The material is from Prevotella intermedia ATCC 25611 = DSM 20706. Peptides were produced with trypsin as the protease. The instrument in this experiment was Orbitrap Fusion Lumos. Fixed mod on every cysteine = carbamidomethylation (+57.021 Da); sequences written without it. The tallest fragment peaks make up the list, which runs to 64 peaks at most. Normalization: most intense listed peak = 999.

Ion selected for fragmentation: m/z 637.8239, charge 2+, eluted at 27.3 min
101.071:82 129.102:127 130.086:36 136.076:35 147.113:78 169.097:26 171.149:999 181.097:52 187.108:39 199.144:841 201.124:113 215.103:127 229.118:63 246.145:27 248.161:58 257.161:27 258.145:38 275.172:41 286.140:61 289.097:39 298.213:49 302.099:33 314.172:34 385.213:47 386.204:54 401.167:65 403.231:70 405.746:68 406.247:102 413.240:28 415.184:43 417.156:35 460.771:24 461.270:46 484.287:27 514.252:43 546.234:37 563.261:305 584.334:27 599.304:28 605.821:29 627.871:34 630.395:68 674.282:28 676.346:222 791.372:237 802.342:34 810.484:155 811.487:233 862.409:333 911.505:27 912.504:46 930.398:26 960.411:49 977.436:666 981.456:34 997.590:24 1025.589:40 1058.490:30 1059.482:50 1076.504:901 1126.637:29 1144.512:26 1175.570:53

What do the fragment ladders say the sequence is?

Precursor m/z = 637.8239, charge = 2+, neutral mass = 1273.633 Da.

Reading from the C-terminal end, the y series starts at water plus a proton (19.018):
y1 147.113: +128.095 = K
y2 275.172: +128.059 = Q
y3 403.231: +128.059 = Q
y4 563.261: +160.030 = C(+57.02)
y5 676.346: +113.085 = L/I
y6 791.372: +115.026 = D
y7 862.409: +71.037 = A
y8 977.436: +115.027 = D
y9 1076.504: +99.068 = V
y10 1175.570: +99.066 = V
Delta mass, final y ion to intact peptide (MH+): 99.07 = V

b-ion ladder, read starting at the N-terminus, from a single proton (1.007):
b2 199.144: +198.137 = maybe V + V
b3 298.213: +99.069 = V
b4 413.240: +115.027 = D
b? 599.304: +186.064 = a gap consistent with W, or A + D, or E + G

Match: VVVDADICQQK, calculated mass 1273.634 Da. The mass differences alone cannot distinguish L from I.

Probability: 0.99
Annotation:
147.11,y(1)
275.17,y(2)
403.23,y(3)
563.26,y(4)
676.35,y(5)
791.37,y(6)
862.41,y(7)
977.44,y(8)
1076.50,y(9)
1175.57,y(10)
199.14,b(2)
298.21,b(3)
413.24,b(4)
599.30,b(6)
129.10,y(1)-H2O
130.09,y(1)-NH3
257.16,y(2)-H2O
258.15,y(2)-NH3
386.20,y(3)-NH3
546.23,y(4)-NH3
960.41,y(8)-NH3
1058.49,y(9)-H2O
1059.48,y(9)-NH3
171.15,a(2)
187.11,internal VD-CO
201.12,internal DI-CO
215.10,internal VD
229.12,internal DI
286.14,internal VDA
289.10,internal CQ
302.10,internal DAD
314.17,internal VVD
401.17,internal VDAD
415.18,internal DADI
417.16,internal CQQ
101.07,imm Q